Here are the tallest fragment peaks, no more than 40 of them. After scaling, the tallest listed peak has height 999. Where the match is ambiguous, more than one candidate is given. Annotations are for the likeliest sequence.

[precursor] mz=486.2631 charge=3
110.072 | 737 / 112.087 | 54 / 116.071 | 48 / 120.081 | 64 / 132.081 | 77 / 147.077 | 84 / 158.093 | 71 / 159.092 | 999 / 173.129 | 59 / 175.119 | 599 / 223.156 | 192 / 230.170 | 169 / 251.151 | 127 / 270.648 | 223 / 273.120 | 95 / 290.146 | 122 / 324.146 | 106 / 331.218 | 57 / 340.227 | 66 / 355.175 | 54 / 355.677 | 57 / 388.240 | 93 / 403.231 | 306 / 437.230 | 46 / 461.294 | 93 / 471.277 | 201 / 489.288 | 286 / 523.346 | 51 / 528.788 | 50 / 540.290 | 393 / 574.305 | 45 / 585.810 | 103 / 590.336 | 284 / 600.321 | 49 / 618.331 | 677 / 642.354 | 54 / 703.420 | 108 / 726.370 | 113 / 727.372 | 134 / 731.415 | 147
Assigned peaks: immonium H at 110.072, immonium R-NH3 at 112.087, y1-NH3 at 158.093, immonium W at 159.092, y1 at 175.119, internal HI-CO at 223.156, whole tag at 230.170, internal HI at 251.151, y4 2+ at 270.648, y2-NH3 at 273.120, y2 at 290.146, internal WH at 324.146, b1 at 331.218, y5-NH3 2+ at 355.175, b2 at 388.240, y3 at 403.231, internal LWH at 437.230, a3 at 461.294, b3-H2O at 471.277, b3 at 489.288, y4 at 540.290, a4 at 590.336, b4-H2O at 600.321, b4 at 618.331, a5 at 703.420, y5 at 726.370, b5 at 731.415
Likeliest peptide: [+229.1629]-TGTELWHIDR
P(correct): 99%
PTMs: a TMT 6/10/11-plex tag on the N-terminus; Theoretical neutral mass: 1455.7673 Da; Explained intensity: 88%; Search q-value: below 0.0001; Species: Drosophila melanogaster

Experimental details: Sample source (organism): Drosophila melanogaster. Experimental condition: extract: iPOND streptavidin pull-down of EdU-labelled nascent chromatin; multiplexed conditions: EdU pulse and thymidine chase replicates. The proteins had been digested by trypsin. Fragmentation | HCD.